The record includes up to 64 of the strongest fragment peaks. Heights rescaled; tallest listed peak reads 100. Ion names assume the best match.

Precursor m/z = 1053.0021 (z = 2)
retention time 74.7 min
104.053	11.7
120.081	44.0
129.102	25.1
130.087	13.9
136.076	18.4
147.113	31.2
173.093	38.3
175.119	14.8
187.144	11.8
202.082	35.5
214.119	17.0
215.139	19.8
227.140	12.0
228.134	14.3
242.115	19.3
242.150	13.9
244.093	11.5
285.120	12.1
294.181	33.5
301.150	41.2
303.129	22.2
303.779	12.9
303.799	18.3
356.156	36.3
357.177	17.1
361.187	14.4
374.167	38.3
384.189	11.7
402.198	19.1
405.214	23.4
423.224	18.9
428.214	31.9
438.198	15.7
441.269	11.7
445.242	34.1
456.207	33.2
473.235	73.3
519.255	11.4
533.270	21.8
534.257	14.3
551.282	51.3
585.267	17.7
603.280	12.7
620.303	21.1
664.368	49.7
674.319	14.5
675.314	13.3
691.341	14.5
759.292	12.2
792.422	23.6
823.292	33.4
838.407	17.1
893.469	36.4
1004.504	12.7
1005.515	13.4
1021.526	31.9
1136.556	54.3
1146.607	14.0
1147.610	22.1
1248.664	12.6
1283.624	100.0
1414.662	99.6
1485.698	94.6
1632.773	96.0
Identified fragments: 147.113 (y(1) +K), 294.181 (y(2) +F), 423.224 (y(3) +E), 551.282 (y(4) +Q), 664.368 (y(5) +I), 792.422 (y(6) +Q), 893.469 (y(7) +T), 1021.526 (y(8) +Q), 1136.556 (y(9) +D), 1283.624 (y(10) +F), 1414.662 (y(11) +M), 1485.698 (y(12) +A), 1632.773 (y(13) +F), 173.093 (b(2) +AT), 374.167 (b(4) +SN), 473.235 (b(5) +V), 620.303 (b(6) +F), 691.341 (b(7) +A), 129.102 (y(1)-18), 130.087 (y(1)-17), 405.214 (y(3)-18), 533.270 (y(4)-18), 534.257 (y(4)-17), 1004.504 (y(8)-17), 242.115 (b(3)-18), 356.156 (b(4)-18), 456.207 (b(5)-17), 603.280 (b(6)-17), 674.319 (b(7)-17), 445.242 (a(5)), 202.082 (int. SN), 214.119 (int. NV), 242.150 (int. QI), 244.093 (int. DQ), 285.120 (int. TSN-18), 301.150 (int. SNV), 303.129 (int. TSN), 361.187 (int. NVF), 402.198 (int. TSNV), 104.053 (imm. M), 120.081 (imm. F), 1005.515 (y(8)-17+i)
Hits:
1) ATSNVFAMFDQTQIQEFK (0.99)
Modified residues: none
Molecular formula: C94H141N23O30S
Precursor mass error: -1.8 ppm
Source protein: Myosin regulatory light polypeptide 9-like (LOC116293215, A0A6P8HL41)
Protein positions: 16-33
Measured neutral mass: 2103.990 Da

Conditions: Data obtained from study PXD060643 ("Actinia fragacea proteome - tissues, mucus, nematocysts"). The sample analysed here came from Actinia fragacea. Sample conditions: extract: SDT buffer protein extract, trypsin digest. Cleaved with trypsin. Spectra were acquired by HCD fragmentation; the instrument was Q Exactive HF.